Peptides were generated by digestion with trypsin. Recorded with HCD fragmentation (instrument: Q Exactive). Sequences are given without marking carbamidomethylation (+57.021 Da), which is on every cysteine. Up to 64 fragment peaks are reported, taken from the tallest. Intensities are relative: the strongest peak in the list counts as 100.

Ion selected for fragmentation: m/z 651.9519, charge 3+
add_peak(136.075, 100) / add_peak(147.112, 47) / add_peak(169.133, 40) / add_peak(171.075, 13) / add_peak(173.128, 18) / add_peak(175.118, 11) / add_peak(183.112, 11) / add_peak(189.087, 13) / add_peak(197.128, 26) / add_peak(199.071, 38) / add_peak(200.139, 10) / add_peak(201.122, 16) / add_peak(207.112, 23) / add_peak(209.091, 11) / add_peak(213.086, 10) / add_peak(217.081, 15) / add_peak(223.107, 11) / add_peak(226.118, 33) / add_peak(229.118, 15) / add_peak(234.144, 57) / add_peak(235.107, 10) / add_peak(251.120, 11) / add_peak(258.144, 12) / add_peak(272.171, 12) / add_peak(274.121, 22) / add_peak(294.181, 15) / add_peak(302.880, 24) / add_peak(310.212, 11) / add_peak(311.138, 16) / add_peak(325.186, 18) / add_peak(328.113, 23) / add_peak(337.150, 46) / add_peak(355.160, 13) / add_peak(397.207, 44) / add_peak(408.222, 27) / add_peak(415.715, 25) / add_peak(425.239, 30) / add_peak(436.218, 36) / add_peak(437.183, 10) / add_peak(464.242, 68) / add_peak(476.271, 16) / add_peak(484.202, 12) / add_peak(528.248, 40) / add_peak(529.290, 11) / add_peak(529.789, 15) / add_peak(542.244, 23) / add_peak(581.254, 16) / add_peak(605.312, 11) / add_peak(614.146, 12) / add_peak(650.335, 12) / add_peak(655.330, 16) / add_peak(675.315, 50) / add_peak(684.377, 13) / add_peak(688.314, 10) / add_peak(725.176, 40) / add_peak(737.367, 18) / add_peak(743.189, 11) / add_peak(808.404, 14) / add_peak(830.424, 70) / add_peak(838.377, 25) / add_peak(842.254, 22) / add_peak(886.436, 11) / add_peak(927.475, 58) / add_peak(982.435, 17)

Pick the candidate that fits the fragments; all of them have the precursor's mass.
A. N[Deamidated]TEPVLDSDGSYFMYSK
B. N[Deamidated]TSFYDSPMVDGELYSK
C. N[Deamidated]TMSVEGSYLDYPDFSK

The answer is A, N[Deamidated]TEPVLDSDGSYFMYSK. Per candidate, the matched b and y ions number 10 for A, 4 for B and 3 for C.

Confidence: almost certain, 98%
Peak assignments: {"136.075": "imm Y", "234.144": "y2", "675.315": "y5", "147.112": "y1", "397.207": "y3", "528.248": "y4", "199.071": "b2-H2O", "425.239": "internal PVLD", "838.377": "y6", "542.244": "b5", "328.113": "b3-H2O", "982.435": "y8", "655.330": "b6", "217.081": "b2", "189.087": "a2", "310.212": "internal PVL"}